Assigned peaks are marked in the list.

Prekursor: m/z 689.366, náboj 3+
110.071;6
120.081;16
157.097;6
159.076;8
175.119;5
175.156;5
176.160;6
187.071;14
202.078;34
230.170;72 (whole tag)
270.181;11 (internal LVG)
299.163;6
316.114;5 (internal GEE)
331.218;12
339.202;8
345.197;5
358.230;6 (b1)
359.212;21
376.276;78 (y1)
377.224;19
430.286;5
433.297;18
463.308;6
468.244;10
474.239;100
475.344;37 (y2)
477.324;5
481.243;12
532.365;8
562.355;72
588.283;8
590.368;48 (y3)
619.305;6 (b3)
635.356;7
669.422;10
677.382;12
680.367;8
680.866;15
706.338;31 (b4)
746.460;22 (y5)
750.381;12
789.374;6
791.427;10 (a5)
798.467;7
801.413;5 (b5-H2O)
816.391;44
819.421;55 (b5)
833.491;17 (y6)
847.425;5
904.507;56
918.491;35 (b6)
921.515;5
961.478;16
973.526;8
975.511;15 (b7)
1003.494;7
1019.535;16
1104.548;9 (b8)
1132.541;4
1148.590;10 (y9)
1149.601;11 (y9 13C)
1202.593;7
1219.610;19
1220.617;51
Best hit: [+229.1629]-QTC[+57.0215]SLVGEESGVDVK[+229.1629]
Confidence: 0.99
Modified residues: a TMT 6/10/11-plex tag on the N-terminus, carbamidomethylation on C3 and a TMT 6/10/11-plex tag on K15; Molecular formula: C81[13C]8H150N20[15N]2O31S; Calculated monoisotopic mass: 2065.0767 Da; Explained intensity: 40%; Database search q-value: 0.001; Termini: one end was not made by the enzyme; Residues the ladder does not order: T2-C3, G11-V12

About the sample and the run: Organism(s): Chryseobacterium sp. P567. Conditions of this sample: strain: WX1; material: cells; time: 24 h; medium: doxycycline degradation medium. Cleaved with trypsin. The measurements used Orbitrap Exploris 480 as the mass spectrometer and HCD for fragmentation.